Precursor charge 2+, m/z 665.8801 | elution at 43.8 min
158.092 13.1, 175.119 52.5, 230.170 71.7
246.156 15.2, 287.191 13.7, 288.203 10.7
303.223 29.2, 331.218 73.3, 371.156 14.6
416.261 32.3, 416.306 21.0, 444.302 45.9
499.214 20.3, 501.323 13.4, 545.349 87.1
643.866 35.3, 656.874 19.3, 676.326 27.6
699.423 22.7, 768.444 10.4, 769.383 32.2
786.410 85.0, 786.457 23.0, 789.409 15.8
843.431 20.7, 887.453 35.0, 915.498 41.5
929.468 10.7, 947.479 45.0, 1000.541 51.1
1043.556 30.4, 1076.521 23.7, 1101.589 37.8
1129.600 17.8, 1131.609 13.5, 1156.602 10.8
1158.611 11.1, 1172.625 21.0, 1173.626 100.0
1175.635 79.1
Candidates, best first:
#1 [TMT6plex]-TITPGSEQIR	99%
Modified residues: a TMT 6/10/11-plex tag on the N-terminus | Molecular formula: C54[13C]4H100N15[15N]O19 | Calculated mass: 1329.7455 Da | Intensity explained: 62% | Bonds covered: 8 of 9 | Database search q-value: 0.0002 | Source protein: Aconitate hydratase, mitochondrial (Aco2, Q99KI0) | Observed mass: 1329.746 Da | Peptide ends: one end was not made by the enzyme
Fragment matches: 158.092 y1-NH3, 175.119 y1, 230.170 whole tag, 288.203 y2, 303.223 a1, 331.218 b1, 371.156 int PGSE, 416.261 y3, 416.306 a2, 444.302 b2, 499.214 int PGSEQ, 545.349 b3, 656.874 p-H2O++, 699.423 b5, 768.444 b6-H2O, 769.383 y7-NH3, 786.410 y7, 786.457 b6, 887.453 y8, 915.498 b7, 1000.541 y9, 1043.556 b8

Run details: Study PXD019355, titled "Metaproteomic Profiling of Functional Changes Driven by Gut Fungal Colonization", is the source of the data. The biological source of the sample is Mus musculus. Sample conditions: material: jejunal tissue. Digest: trypsin. Instrument: Orbitrap Fusion Lumos, HCD.